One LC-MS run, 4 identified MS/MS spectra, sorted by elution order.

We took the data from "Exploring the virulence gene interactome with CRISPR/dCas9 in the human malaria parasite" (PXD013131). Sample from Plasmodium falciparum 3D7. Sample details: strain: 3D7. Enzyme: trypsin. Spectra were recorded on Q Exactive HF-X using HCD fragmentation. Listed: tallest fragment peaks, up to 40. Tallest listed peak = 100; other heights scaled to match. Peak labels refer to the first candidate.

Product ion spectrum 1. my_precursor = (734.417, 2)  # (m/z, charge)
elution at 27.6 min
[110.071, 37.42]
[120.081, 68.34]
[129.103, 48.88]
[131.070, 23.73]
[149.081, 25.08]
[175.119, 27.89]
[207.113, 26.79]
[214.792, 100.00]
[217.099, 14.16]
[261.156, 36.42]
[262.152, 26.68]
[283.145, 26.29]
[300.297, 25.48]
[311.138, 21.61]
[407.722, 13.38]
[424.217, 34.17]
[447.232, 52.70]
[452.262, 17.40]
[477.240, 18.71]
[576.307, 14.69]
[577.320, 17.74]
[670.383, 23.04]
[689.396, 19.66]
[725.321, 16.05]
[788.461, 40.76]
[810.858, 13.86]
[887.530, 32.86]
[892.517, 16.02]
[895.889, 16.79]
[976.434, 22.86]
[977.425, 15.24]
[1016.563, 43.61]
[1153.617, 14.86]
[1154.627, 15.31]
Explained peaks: 175.119: y1 +R; 477.240: y5; 576.307: y6 +V; 689.396: y7 +L; 788.461: y8 +V; 887.530: y9 +V; 1016.563: y10 +E; 1153.617: y11 +H; 577.320: y11²⁺; 670.383: y13²⁺ +SV; 452.262: b4; 892.517: b8; 110.071: immonium H; 1154.627: y11 isotope
Call: KSVHEVVLVGGSTR
Assignment confidence: 99%
Protein's organism: Plasmodium falciparum; Observed mass: 1466.819 Da; Order taken from the database: S2-V3, G10-T13

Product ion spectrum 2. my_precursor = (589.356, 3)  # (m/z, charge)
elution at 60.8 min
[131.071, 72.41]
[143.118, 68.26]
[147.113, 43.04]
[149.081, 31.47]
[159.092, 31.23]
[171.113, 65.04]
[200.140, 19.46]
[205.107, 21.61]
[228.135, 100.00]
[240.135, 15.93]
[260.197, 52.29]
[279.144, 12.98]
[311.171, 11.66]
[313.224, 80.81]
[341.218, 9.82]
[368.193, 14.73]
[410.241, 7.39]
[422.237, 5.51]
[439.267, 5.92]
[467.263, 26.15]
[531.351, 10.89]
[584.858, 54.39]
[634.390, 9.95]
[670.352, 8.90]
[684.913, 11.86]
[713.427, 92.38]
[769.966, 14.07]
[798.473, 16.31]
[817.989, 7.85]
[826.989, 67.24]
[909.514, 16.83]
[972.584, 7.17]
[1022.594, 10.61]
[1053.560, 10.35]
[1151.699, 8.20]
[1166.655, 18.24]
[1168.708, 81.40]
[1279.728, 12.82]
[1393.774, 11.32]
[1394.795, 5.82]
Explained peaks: 147.113: y1 +K; 260.197: y2 +L; 531.351: y5 +TGI; 972.584: y9; 1168.708: y11 +PV; 584.858: y11²⁺; 634.390: y12²⁺ +V; 684.913: y13²⁺ +T; 713.427: y14²⁺ +G; 769.966: y15²⁺ +I; 798.473: y16²⁺ +G; 826.989: y17²⁺ +G; 171.113: b2 +IG; 228.135: b3 +G; 341.218: b4 +I; 1393.774: b15; 817.989: y17-H2O²⁺; 143.118: a2; 200.140: a3; 313.224: a4
Call: IGGIGTVPVGRVETGILK
Assignment confidence: 99%
Protein's organism: Plasmodium falciparum; Observed mass: 1765.046 Da; Order taken from the database: P8-V9, G10-E13, T14-G15

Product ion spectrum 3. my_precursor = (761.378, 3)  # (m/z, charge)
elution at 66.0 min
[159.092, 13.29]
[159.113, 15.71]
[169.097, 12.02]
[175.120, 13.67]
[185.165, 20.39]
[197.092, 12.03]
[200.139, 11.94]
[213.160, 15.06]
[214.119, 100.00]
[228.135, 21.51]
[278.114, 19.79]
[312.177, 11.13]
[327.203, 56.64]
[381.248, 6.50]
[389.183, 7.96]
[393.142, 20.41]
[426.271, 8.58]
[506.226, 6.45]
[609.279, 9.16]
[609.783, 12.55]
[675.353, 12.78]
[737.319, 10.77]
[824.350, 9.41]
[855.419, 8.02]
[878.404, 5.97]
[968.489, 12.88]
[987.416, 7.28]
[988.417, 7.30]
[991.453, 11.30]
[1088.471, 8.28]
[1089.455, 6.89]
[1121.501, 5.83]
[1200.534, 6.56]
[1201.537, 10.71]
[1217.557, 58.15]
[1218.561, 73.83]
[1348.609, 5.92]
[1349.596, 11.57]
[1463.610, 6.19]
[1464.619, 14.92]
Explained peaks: 175.120: y1 +R; 737.319: y7; 824.350: y8 +S; 987.416: y9 +Y; 1088.471: y10 +T; 1201.537: y11 +I; 855.419: b7; 968.489: b8 +I; 988.417: y9 isotope
Call: IYHVNNNIIITYSGFDGDAR
Assignment confidence: 90%
Protein's organism: Plasmodium falciparum; Observed mass: 2281.112 Da; Order taken from the database: I1-N7, G14-A19
Apparently also in the isolation window: VNIVINYDMPENSDSYLHR [z=3] - 214.119: b2; 312.177: y2; 327.203: b3; 426.271: b4; 675.353: y5; 991.453: y8; 1217.557: y10; 1463.610: y12

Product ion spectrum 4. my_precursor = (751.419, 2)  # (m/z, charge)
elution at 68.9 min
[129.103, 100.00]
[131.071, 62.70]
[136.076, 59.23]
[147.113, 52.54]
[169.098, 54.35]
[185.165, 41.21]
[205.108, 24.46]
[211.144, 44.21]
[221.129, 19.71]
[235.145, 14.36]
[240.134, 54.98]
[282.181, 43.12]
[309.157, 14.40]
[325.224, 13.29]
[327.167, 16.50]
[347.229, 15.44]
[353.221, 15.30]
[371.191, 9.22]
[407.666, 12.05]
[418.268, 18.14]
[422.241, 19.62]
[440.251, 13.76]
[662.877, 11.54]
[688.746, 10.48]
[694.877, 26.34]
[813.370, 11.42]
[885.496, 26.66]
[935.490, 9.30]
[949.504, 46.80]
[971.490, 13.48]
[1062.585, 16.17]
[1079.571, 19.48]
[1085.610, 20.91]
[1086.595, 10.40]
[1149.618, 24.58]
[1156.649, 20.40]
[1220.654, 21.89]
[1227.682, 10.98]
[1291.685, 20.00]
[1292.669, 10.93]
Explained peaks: 147.113: y1 +K; 347.229: y3 +TV; 418.268: y4 +A; 949.504: y9; 1062.585: y10 +L; 1149.618: y11 +S; 1220.654: y12 +A; 1291.685: y13 +A; 694.877: y14²⁺ +P; 211.144: b2 +LP; 282.181: b3 +A; 353.221: b4 +A; 440.251: b5 +S; 971.490: b10; 129.103: y1-H2O; 662.877: y14-CH4SO²⁺; 422.241: b5-H2O; 325.224: a4; 240.134: int. PAA; 327.167: int. PAAS
Call: LPAASLGDM[Oxidation]VLATVK
Assignment confidence: 99%
Protein's organism: Plasmodium falciparum; Observed mass: 1500.823 Da; Order taken from the database: G7-V10, T13-V14